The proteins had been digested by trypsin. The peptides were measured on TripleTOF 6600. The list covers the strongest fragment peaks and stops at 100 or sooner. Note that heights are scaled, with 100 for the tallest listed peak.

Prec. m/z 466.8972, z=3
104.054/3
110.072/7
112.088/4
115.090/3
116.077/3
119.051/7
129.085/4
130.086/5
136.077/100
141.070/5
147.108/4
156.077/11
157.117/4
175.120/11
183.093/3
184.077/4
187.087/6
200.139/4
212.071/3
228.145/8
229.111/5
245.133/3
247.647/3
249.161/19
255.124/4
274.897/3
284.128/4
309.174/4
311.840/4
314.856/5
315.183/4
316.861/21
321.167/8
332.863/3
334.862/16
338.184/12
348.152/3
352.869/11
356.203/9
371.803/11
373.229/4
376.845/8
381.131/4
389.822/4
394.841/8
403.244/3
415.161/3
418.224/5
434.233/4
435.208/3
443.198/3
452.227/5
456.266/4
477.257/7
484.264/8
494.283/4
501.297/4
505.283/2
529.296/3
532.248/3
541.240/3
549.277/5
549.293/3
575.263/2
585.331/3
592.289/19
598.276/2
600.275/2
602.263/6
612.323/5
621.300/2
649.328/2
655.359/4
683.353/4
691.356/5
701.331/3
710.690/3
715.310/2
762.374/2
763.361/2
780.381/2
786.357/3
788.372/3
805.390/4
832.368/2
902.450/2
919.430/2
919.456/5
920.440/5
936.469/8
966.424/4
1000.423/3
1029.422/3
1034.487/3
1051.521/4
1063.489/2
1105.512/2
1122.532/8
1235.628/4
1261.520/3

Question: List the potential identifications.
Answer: {"YLADNNVDRYR": 0.99}

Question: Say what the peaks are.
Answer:
175.120 → y1
338.184 → y2
494.283 → y3
247.647 → y3^2+
936.469 → y7
1122.532 → y9
1235.628 → y10
477.257 → y3-NH3
592.289 → y4-NH3
691.356 → y5-NH3
805.390 → y6-NH3
919.430 → y7-NH3
1105.512 → y9-NH3
249.161 → a2
415.161 → int ADNN
112.088 → Imm-R-NH3
136.077 → Imm-Y

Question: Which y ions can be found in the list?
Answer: y1, y2, y3, y7, y9 and y10.